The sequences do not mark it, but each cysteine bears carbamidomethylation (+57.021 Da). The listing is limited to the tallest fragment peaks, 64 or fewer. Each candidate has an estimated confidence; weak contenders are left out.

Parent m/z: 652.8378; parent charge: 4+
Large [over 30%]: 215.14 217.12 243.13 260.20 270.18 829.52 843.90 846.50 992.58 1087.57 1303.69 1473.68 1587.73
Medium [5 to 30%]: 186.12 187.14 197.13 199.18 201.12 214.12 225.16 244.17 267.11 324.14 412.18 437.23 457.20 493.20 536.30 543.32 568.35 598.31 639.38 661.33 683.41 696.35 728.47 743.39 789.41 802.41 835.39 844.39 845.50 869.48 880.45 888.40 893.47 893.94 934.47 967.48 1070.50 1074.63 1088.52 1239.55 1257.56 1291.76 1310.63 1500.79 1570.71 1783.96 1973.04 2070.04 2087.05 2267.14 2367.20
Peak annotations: 215.14 [a2] | 243.13 [b2] | 728.47 [y7] | 789.41 [y21³⁺] | 829.52 [y8] | 888.40 [b7] | 992.58 [y9] | 1074.63 [y10-NH3] | 1973.04 [y18]
Call: LEMYVHDIQEGTTVYTGKPTVVK
Certainty: good, 90%
Not ruled out: nothing close
Precursor error: -1.3 ppm; Intensity explained: 22%; Bonds covered: 6 of 22; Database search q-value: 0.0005

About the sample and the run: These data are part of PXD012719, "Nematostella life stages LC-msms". Species of origin: Nematostella vectensis. The protein sample was treated with trypsin for digestion. Analysis was carried out on Q Exactive. Fragment peaks have been charge-reduced to 1+ wherever their charge could be determined.